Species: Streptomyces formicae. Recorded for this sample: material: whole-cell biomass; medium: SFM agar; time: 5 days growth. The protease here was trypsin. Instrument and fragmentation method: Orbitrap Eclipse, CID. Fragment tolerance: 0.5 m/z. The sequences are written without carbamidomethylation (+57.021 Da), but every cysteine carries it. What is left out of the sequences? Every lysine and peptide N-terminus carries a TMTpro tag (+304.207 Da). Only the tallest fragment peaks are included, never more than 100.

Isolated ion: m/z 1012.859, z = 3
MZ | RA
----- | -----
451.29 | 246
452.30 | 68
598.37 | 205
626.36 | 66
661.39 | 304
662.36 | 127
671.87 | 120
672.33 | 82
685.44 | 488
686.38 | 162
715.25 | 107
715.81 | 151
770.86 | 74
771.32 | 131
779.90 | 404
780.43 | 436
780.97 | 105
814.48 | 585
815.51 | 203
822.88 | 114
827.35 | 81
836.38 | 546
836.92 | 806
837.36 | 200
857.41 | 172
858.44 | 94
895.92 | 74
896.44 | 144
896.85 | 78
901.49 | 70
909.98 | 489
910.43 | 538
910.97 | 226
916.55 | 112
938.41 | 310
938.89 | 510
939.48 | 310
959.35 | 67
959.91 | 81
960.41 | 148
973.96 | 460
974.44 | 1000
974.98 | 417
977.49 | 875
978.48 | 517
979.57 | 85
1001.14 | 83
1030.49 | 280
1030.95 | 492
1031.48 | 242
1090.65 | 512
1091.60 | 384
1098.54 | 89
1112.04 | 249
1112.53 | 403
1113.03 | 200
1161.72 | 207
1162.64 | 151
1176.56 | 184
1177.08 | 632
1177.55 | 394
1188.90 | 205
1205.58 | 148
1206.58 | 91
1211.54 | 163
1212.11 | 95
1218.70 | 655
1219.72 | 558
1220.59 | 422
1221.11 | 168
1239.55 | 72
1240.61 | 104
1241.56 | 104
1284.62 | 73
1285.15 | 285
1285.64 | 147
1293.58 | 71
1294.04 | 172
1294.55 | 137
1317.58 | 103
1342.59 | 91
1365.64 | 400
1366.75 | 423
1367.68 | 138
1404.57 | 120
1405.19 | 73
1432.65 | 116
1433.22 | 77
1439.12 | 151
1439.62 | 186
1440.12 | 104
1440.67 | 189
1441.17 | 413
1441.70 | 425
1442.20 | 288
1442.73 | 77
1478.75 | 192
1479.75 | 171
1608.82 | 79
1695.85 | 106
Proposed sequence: VEGAPVSTCHSELFGALYESFK
Reliability: very strong, 99%
Alternative assignments: none
Modifications: only the fixed ones; Chemical formula: C125[13C]14H212N28[15N]4O41S; Monoisotopic mass: 3035.5560 Da; Species: Streptomyces formicae
Annotation: y1 451.29; y1 isotope 452.30; y2 598.37; b4 661.39; b4 isotope 662.36; b10^2 671.87; y3 685.44; y3 isotope 686.38; b11^2 715.25; b12-18^2 770.86; b12^2 779.90; y4 814.48; y4 isotope 815.51; b13^2 836.92; b6 857.41; b6 isotope 858.44; b14^2 910.43; y13^2 or a7 916.55; b15^2 938.89; b16^2 974.44; y5 977.49; y5 isotope 978.48; b17^2 1030.95; y6 1090.65; y6 isotope 1091.60; b18^2 1112.53; y7 1161.72; y7 isotope 1162.64; b19^2 1177.08; y18^2 1188.90; b9 1205.58; b9 isotope 1206.58; y8 1218.70; y8 isotope 1219.72; b21-18^2 1284.62; b21^2 1293.58; b10 1342.59; y9 1365.64; y9 isotope 1366.75; y10 1478.75; y10 isotope 1479.75